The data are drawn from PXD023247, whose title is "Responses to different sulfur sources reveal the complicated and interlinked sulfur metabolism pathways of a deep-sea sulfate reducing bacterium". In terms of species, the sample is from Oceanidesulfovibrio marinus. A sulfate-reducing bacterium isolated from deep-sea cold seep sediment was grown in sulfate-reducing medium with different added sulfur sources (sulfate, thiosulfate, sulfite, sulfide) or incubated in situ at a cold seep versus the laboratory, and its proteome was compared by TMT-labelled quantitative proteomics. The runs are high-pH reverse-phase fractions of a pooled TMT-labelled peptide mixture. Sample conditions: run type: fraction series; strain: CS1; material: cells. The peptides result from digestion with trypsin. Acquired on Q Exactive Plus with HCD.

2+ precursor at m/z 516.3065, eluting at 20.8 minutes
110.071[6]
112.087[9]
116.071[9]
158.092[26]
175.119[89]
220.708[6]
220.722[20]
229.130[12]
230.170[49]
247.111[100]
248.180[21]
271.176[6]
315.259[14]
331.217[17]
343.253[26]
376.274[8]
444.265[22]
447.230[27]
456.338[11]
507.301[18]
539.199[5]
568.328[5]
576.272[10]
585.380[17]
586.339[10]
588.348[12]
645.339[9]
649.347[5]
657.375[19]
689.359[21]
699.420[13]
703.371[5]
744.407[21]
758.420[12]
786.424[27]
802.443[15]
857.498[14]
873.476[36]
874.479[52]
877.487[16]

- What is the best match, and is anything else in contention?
  [TMT6plex]-LLEGGSAR
Estimated confidence: secure, 98%
Lower-ranked matches: none close

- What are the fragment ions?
  112.087 (imm. R-NH3), 158.092 (y1-NH3), 175.119 (y1), 229.130 (y2-NH3), 230.170 (whole tag), 315.259 (a1), 343.253 (b1), 447.230 (y5), 456.338 (b2), 507.301 (prec-H2O²⁺), 576.272 (y6), 585.380 (b3), 689.359 (y7), 699.420 (b5), 857.498 (b7)
Looks chimeric with: [TMT6plex]-VDNSVLR, charge 2, m/z 516.31; its peaks: 444.265 (b2), 588.348 (y5), 645.339 (b4), 703.371 (y6), 744.407 (b5)